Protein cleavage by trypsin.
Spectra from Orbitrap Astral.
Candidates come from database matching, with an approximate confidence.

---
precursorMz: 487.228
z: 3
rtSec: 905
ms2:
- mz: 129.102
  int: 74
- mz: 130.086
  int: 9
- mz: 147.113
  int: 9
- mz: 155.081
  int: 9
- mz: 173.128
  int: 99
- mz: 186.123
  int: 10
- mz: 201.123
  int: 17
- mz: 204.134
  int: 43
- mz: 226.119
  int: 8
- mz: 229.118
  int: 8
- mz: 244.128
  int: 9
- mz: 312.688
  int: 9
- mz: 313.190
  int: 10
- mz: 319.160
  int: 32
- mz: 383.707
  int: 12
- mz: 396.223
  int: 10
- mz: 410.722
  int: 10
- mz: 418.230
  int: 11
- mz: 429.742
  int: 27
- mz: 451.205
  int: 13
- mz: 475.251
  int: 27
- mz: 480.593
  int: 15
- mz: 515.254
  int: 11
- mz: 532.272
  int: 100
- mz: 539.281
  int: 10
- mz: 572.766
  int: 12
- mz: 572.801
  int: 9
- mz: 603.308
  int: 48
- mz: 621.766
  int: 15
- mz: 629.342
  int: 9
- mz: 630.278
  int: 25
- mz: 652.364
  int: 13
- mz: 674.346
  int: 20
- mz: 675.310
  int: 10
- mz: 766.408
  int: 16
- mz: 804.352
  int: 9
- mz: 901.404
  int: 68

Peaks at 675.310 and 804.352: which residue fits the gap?
That is a gap of 129.042, so it matches glutamate (E) (residue mass 129.043).

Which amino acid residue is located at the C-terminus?
It is arginine (R).

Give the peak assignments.
675.310 y_5, 804.352 y_6 +E, 901.404 y_7 +P, 451.205 y_7 2+, 515.254 y_8 2+ +K, 572.766 y_9 2+ +D, 630.278 y_10 2+ +D, 201.123 b_2 +SL, 621.766 y_10-NH3 2+, 173.128 a_2

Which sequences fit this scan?
1. SLDDKPEYSYSR (firm)

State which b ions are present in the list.
b2.

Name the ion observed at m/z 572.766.
The ion observed at m/z 572.766 is y_9 2+. It represents the last 9 residues (DKPEYSYSR), charge 2+.

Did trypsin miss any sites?
Zero.

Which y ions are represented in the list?
y5, y6, y7, y8, y9 and y10.